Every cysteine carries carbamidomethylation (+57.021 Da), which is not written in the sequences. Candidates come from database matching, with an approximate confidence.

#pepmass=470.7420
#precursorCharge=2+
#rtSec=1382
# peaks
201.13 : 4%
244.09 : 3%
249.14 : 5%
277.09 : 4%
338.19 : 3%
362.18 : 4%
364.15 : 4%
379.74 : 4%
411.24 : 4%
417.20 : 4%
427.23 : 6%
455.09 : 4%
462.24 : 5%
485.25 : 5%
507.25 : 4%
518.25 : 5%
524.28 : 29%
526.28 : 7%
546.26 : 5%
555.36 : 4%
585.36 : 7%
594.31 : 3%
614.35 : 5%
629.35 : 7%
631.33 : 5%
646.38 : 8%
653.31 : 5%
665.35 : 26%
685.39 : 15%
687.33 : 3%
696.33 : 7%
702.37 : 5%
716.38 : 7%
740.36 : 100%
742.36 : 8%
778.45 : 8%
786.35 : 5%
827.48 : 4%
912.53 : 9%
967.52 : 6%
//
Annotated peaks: y4 at 524.28, y5 +E at 653.31, y6 +S at 740.36, y7²⁺ +L at 427.23, b2 +SL at 201.13, b4 +SE at 417.20, y4-NH3 at 507.25, b5-H2O at 546.26, internal SEF at 364.15
Peptide: SLSEFTTR - very high, 98%
PTMs: none; Formula: C40H65N11O15; Cleavages seen: 4 of 7; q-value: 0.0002; Observed mass: 939.469 Da; Order not shown by the fragments: F5-R8

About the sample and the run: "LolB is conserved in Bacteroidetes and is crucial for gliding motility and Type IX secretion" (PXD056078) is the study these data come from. In terms of species, the sample is from Flavobacterium johnsoniae. Enzyme: trypsin. The instrument was timsTOF Pro.